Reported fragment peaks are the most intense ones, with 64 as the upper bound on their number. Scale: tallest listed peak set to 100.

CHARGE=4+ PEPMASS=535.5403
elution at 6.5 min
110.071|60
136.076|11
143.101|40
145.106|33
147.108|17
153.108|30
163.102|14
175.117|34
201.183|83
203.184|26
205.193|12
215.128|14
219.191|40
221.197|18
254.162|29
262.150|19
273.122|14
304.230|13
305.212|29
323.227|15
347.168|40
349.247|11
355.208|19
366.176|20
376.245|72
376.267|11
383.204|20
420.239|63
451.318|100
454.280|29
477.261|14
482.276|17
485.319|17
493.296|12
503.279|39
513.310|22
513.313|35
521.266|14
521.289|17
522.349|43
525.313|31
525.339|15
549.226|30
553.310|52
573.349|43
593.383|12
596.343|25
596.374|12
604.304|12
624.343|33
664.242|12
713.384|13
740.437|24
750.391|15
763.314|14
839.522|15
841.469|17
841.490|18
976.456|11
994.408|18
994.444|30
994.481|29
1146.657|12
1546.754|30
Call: [iTRAQ8plex]-DTTQEDPREVAAAK[iTRAQ8plex]
Match probability: 99%
Modifications: an iTRAQ 8-plex tag on the N-terminus and an iTRAQ 8-plex tag on K14
Calculated mass: 2138.1429 Da
Precursor mass error: -5.0 ppm
Matched intensity: 32%
Bond coverage: 7 of 13
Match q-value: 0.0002
Neutral mass: 2138.132 Da
Peak assignments: 305.212 [intact tag], 383.204 [internal-PRE], 420.239 [b_1], 451.318 [y_1], 493.296 [a_2], 503.279 [b_2-H2O], 521.289 [b_2], 522.349 [y_2], 553.310 [internal-PREVA], 573.349 [y_8++], 593.383 [y_3], 624.343 [internal-PREVAA], 750.391 [b_4], 976.456 [b_6-H2O], 994.481 [b_6], 1546.754 [b_11]

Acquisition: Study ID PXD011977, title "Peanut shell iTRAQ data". Sample from Arachis hypogaea. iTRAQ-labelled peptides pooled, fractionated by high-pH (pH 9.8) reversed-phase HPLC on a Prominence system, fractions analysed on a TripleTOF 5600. Enzymatic digestion was performed using trypsin. The peptides were measured on TripleTOF 5600.